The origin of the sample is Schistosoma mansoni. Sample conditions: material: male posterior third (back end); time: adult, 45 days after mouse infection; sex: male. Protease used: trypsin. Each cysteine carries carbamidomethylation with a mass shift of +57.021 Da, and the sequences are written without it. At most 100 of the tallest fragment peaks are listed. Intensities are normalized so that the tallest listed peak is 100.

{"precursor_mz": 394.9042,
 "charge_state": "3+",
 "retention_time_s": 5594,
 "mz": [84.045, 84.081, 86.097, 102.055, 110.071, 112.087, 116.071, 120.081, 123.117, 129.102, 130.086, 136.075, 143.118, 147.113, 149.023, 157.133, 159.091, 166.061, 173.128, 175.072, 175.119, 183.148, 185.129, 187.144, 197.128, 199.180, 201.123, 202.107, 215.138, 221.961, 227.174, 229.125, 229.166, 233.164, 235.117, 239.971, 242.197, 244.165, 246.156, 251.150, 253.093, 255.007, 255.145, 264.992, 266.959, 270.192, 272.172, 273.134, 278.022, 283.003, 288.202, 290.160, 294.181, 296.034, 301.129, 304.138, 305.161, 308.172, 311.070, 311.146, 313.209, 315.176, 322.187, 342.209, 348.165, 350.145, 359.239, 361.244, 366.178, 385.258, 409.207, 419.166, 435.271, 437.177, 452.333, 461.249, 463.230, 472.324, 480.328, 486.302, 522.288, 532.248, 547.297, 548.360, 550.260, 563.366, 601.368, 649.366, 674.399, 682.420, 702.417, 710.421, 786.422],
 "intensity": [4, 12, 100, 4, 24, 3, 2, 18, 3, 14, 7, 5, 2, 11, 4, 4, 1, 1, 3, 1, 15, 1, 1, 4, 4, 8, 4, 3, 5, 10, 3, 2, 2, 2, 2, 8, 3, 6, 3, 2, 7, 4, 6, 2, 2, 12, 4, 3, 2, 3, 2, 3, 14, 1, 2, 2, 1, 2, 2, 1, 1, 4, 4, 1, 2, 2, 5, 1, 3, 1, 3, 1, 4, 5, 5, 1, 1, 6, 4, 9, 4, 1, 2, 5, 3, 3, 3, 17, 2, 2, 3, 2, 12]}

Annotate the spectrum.
immonium L/I 86.097
immonium H 110.071
immonium R-NH3 112.087
immonium Y 136.075
y1+ 175.119
a2+ 199.180
b2+ 227.174
y2-NH3+ 255.145
y2+ 272.172
internal GLH 308.172
y3+ 385.258
y4+ 486.302
y5+ 649.366
y6+ 786.422

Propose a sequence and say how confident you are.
{"ILGLHYTIPR": "99%"}
Probable second peptide in the scan: RIPITELLAR (3+, m/z 394.58): y2+ 246.156, b2+ 270.192, y3+ 359.239, y4+ 472.324, b4+ 480.328, y5+ 601.368, y6+ 702.417, b6+ 710.421